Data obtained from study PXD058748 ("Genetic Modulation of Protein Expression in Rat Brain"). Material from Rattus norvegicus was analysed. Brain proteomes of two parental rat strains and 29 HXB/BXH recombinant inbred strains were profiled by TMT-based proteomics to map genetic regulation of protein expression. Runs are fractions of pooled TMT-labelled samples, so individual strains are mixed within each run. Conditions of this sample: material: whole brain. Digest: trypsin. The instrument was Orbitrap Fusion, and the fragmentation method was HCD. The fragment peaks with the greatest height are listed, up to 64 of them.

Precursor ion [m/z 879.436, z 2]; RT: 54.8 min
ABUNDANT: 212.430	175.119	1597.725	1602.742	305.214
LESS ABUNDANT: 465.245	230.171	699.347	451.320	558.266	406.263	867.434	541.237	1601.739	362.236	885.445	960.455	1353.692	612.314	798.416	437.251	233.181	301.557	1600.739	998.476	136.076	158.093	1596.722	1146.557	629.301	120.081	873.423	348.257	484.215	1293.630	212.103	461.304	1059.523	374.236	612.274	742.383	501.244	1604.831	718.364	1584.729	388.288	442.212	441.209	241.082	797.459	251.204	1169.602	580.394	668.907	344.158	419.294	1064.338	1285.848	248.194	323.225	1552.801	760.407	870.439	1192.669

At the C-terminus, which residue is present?
R, that is, arginine.

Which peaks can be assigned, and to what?
imm F: 120.081
y1-NH3: 158.093
y1: 175.119
intact tag: 305.214
a1: 437.251
b1: 465.245
y4-NH3: 484.215
y4: 501.244
y5-NH3: 541.237
y5: 558.266
y6-NH3: 612.274
b2: 612.314
y6: 629.301
b3: 699.347
y7: 742.383
b4: 798.416
b5-H2O: 867.434
parent-H2O 2+: 870.439
y8: 873.423
b5: 885.445
y9: 960.455
b6-H2O: 998.476
y10: 1059.523
y11: 1146.557
y12: 1293.630

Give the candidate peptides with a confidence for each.
[TMTpro]-C[Carbamidomethyl]FSVSMLAGPNDR
Estimated confidence: 0.99